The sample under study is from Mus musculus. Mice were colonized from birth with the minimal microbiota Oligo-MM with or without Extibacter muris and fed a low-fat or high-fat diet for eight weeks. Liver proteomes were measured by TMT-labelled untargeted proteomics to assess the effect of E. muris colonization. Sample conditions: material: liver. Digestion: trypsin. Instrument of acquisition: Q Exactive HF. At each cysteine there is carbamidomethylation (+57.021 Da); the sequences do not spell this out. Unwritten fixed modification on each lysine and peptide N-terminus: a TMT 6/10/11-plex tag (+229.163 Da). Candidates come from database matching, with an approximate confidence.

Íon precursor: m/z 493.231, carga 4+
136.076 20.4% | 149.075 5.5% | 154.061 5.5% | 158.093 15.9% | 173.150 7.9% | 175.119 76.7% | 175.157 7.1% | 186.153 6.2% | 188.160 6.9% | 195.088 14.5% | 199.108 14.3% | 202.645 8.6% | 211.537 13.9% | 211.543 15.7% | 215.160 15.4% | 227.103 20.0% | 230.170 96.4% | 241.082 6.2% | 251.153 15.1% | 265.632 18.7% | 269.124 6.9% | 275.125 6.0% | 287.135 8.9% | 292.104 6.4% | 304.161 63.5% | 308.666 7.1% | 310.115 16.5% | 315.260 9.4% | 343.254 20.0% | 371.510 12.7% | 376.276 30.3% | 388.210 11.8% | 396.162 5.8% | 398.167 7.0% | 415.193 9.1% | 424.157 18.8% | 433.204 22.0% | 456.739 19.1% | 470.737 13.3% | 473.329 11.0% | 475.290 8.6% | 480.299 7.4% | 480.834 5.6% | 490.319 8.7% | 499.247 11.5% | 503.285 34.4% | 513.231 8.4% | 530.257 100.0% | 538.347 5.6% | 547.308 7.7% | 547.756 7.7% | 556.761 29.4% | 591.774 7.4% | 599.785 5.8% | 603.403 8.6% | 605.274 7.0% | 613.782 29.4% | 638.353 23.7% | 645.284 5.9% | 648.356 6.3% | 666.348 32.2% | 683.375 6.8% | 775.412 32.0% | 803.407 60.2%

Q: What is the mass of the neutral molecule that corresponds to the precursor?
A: Applying (m/z − 1.00728) × 4 yields 1968.895 Da.

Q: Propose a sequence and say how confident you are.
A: ICYHHGDNVDPEER
Assignment confidence: high
Next best: none

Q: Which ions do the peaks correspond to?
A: 175.119 [y1+], 304.161 [y2+], 433.204 [y3+], 530.257 [y4+], 265.632 [y4++], 645.284 [y5+], 343.254 [b1+], 503.285 [b2+], 666.348 [b3+], 803.407 [b4+], 470.737 [b5++], 499.247 [b6++], 556.761 [b7++], 371.510 [b7+++], 613.782 [b8++], 158.093 [y1-NH3+], 287.135 [y2-NH3+], 415.193 [y3-H2O+], 547.756 [b7-H2O++], 605.274 [b8-NH3++], 315.260 [a1+], 475.290 [a2+], 638.353 [a3+], 775.412 [a4+], 195.088 [internal-HG], 199.108 [internal-PE-CO], 227.103 [internal-PE], 275.125 [internal-HH], 310.115 [internal-HGD], 424.157 [internal-HGDN], 136.076 [immonium Y], 230.170 [whole tag]

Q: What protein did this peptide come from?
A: Peroxisomal sarcosine oxidase (Pipox, Q9D826), residues 270 to 283.